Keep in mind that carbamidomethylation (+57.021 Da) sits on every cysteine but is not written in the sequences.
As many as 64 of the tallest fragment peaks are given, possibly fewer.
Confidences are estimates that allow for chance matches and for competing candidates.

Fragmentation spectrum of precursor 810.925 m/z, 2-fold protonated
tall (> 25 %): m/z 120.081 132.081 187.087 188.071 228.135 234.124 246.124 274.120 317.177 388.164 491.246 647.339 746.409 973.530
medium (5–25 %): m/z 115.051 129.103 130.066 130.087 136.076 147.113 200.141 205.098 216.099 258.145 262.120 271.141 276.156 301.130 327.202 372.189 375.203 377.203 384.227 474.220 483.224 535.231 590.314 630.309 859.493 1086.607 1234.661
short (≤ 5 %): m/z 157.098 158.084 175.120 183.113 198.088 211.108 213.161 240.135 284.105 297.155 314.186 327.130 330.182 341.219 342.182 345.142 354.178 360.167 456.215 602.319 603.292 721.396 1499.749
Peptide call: SWNFLNLVGVNTEK - 0.99
Calculated monoisotopic mass: 1619.8308 Da | Intensity explained: 75% | Bonds covered: 12 of 13 | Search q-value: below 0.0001 | Stretches of unproven order: S1-W2
Interpreted peaks:
120.081 immonium F
129.103 y1-H2O
130.087 y1-NH3
147.113 y1
157.098 int. VG
198.088 int. NT-H2O
200.141 int. LN-CO
213.161 int. LV
216.099 int. NT
228.135 int. LN
234.124 int. NF-CO
246.124 a2
258.145 y2-H2O
262.120 int. NF
271.141 int. GVN
274.120 b2
276.156 y2
301.130 int. WN
327.130 int. NTE-H2O
327.202 int. NLV
341.219 int. LNL
345.142 int. NTE
360.167 a3
372.189 int. GVNT
375.203 int. NFL
377.203 y3
384.227 int. NLVG
388.164 b3
474.220 y4-NH3
491.246 y4
535.231 b4
590.314 y5
630.309 b5-H2O
647.339 y6
746.409 y7
859.493 y8
973.530 y9
1086.607 y10

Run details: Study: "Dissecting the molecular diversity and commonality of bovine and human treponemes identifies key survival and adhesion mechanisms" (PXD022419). Recorded for this sample: material: cell pellet. Digestion protease: trypsin. The experiment used Q Exactive as its mass spectrometer.